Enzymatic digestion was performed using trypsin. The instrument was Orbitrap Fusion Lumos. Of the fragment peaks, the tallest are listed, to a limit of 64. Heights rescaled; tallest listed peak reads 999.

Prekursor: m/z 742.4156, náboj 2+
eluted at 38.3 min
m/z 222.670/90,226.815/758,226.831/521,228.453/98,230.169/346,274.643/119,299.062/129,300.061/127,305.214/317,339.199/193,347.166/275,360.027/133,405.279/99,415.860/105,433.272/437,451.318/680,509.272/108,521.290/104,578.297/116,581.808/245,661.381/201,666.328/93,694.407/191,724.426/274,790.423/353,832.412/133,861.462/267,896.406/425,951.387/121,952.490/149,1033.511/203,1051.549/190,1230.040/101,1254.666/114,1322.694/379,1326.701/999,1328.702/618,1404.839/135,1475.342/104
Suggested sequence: (+304.21)-QVEEAGDK(+304.21) (high)
Modified residues: a TMTpro tag on the N-terminus and a TMTpro tag on K8
Calculated mass: 1482.8175 Da
Explained intensity: 31%
Backbone bonds with an ion: 6 of 7
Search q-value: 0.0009
Measured neutral mass: 1482.817 Da
Peak assignments: cleaved tag 305.21; a1 405.28; b1 433.27; y1 451.32; b3 661.38; y4 694.41; b4 790.42; b5 861.46; y6 952.49; b7 1033.51; y7 1051.55